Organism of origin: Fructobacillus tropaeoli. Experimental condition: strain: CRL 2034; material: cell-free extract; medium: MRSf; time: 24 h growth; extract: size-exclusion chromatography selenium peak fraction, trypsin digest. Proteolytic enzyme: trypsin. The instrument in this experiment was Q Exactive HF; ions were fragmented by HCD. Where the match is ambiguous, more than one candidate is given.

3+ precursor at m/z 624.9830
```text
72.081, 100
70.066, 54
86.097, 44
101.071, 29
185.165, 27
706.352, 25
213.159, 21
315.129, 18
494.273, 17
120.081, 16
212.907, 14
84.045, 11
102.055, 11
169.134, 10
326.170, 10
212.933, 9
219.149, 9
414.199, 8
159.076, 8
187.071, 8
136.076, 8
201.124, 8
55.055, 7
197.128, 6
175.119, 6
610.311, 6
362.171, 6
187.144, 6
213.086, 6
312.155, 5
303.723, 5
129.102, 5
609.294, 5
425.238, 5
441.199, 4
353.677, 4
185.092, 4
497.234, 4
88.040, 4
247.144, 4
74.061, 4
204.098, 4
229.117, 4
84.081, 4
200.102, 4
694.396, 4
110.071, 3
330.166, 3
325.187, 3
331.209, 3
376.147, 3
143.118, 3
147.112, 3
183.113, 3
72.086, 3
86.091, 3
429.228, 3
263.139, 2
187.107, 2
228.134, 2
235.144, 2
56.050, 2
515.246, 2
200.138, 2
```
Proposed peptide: DAQVTIDPVEVPDYVGR
Posterior probability: 0.99
Other contenders: none
Modifications: none
Elemental formula: C82H129N21O29
Precursor error: +0.4 ppm
Matched intensity: 73%
Bonds covered: 9 of 16
Interpreted peaks:
```text
72.081, 100 immonium V
70.066, 54 immonium P
86.097, 44 immonium L/I
101.071, 29 immonium Q
185.165, 27 ?
706.352, 25 y6
213.159, 21 ?
315.129, 18 b3
494.273, 17 y4
120.081, 16 ?
212.907, 14 ?
84.045, 11 immonium E-H2O
102.055, 11 immonium E
169.134, 10 int. PV-CO
326.170, 10 int. IDP
212.933, 9 ?
219.149, 9 ?
414.199, 8 b4
159.076, 8 a2
187.071, 8 b2
136.076, 8 immonium Y
201.124, 8 int. VT
55.055, 7 ?
197.128, 6 int. PV
175.119, 6 y1
610.311, 6 ?
362.171, 6 ?
187.144, 6 ?
213.086, 6 int. DP
312.155, 5 int. DPV
303.723, 5 ?
129.102, 5 ?
609.294, 5 y5
425.238, 5 int. IDPV
441.199, 4 int. DPVE
353.677, 4 y6++
185.092, 4 int. DP-CO
497.234, 4 b5-H2O
88.040, 4 a1
247.144, 4 ?
74.061, 4 immonium T
204.098, 4 ?
229.117, 4 int. ID
84.081, 4 ?
200.102, 4 int. AQ
694.396, 4 ?
110.071, 3 ?
330.166, 3 int. TID
325.187, 3 ?
331.209, 3 y3
376.147, 3 int. PDY
143.118, 3 ?
147.112, 3 ?
183.113, 3 int. VT-H2O
72.086, 3 ?
86.091, 3 ?
429.228, 3 ?
263.139, 2 int. YV
187.107, 2 ?
228.134, 2 int. QV
235.144, 2 int. YV-CO
56.050, 2 ?
515.246, 2 b5
200.138, 2 int. QV-CO
```